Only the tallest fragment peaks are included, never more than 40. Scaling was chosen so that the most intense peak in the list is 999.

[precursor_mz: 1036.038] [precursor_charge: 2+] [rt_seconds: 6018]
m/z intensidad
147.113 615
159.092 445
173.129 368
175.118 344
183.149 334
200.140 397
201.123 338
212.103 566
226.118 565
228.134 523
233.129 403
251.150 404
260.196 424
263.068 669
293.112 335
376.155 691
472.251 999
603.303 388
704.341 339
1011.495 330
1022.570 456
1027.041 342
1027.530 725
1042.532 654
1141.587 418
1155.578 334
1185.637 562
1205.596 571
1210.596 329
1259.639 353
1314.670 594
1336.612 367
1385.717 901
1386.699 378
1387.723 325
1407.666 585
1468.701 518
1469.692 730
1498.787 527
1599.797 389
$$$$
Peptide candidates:
1. RTVDWALAEYMAFGSLLK (90%)
Formula: C96H147N23O26S
Calculated monoisotopic mass: 2070.0608 Da
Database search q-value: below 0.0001
Marked peaks: 147.11 [y1 +K], 260.20 [y2 +L], 472.25 [b4], 1042.53 [b9], 1205.60 [b10 +Y], 603.30 [b10^2], 1407.67 [b12 +MA], 704.34 [b12^2], 1027.04 [precursor-H2O^2], 1027.53 [precursor-NH3^2], 159.09 [imm W]

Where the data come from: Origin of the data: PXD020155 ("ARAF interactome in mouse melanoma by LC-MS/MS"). Sample source (organism): Mus musculus. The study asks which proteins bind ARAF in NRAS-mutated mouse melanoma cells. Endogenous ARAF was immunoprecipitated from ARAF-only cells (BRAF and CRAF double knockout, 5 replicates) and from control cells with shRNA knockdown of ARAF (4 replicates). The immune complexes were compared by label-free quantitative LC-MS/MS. Experimental condition: strain: NRAS-mutated mouse melanoma cells; material: cultured melanoma cells; medium: HAM F-12 with 10% fetal bovine serum; extract: anti-ARAF immunoprecipitation, on-bead tryptic digest. Cleaved with trypsin. Acquired on Q Exactive HF-X with HCD.